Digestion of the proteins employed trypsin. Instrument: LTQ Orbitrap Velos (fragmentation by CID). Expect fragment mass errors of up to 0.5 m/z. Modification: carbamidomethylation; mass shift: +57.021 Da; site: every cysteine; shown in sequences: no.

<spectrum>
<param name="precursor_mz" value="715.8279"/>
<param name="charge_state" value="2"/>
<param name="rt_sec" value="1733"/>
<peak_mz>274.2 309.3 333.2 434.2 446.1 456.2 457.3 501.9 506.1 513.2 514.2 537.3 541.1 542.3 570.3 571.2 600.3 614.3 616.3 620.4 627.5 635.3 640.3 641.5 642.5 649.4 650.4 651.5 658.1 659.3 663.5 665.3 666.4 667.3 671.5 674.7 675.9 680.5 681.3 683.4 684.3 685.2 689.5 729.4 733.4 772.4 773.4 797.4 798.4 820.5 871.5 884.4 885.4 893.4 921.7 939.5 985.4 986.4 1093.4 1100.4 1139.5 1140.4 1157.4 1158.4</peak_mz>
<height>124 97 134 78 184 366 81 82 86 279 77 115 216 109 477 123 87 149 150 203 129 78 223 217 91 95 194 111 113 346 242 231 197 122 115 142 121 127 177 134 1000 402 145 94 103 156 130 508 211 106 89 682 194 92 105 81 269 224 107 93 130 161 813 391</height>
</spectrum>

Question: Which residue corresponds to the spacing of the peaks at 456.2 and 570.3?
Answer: The two peaks differ by 114.1; this matches asparagine (N), residue mass 114.0.

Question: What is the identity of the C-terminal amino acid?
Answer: Arginine (R)

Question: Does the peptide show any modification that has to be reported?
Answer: Yes. Mods: oxidation on M10 and a heavy SILAC label on R12.

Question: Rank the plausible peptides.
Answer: LCGDTSLNNM[Oxidation]QR[Label:13C(6)]
Probability correct: 99%

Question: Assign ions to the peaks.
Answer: 309.3: y2, 456.2: y3, 570.3: y4, 684.3: y5, 797.4: y6, 884.4: y7, 985.4: y8, 1100.4: y9, 1157.4: y10, 659.3: y11^2+, 274.2: b2, 446.1: b4, 1139.5: y10-18, 457.3: y3 iso1, 571.2: y4 iso1, 685.2: y5 iso1, 798.4: y6 iso1, 885.4: y7 iso1, 1158.4: y10 iso1

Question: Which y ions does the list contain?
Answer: y2, y3, y4, y5, y6, y7, y8, y9, y10 and y11.

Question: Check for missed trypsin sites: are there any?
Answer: It has none.

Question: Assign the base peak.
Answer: The ion at m/z 684.3 is y5, corresponding to the last 5 residues (NNMQR), charge 1+.